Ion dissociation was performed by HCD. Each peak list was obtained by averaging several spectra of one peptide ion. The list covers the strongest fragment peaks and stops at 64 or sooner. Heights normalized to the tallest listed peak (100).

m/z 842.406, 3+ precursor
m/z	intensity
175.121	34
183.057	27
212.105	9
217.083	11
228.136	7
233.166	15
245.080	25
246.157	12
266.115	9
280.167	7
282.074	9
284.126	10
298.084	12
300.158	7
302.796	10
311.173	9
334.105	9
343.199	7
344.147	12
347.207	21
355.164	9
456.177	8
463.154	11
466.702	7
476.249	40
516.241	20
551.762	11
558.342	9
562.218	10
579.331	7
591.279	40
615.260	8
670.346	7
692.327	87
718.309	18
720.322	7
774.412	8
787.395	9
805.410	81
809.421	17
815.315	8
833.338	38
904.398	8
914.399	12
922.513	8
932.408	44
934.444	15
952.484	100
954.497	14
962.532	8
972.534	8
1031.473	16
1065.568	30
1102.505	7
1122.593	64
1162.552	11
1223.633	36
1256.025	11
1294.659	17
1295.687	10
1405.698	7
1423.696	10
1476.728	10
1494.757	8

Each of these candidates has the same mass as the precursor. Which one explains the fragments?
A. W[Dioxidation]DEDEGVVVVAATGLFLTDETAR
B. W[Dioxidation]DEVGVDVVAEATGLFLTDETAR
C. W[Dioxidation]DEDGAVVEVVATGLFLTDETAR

Final answer: B, W[Dioxidation]DEVGVDVVAEATGLFLTDETAR. Count of matched b and y ions: 14 for A, 22 for B and 15 for C.

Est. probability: 99%
Peak identities:
175.121 y1+
217.083 internal TD
245.080 internal DE
246.157 y2+
300.158 internal VAE
334.105 b2+
343.199 internal ATGL
344.147 internal DEV
347.207 y3+
463.154 b3+
476.249 y4+
562.218 b4+
591.279 y5+
692.327 y6+
718.309 b6+
787.395 y7-H2O+
805.410 y7+
815.315 b7-H2O+
833.338 b7+
914.399 b8-H2O+
932.408 b8+
952.484 y8+
1031.473 b9+
1065.568 y9+
1102.505 b10+
1122.593 y10+
1223.633 y11+
1294.659 y12+
1405.698 y13-H2O+
1423.696 y13+
1476.728 y14-H2O+
1494.757 y14+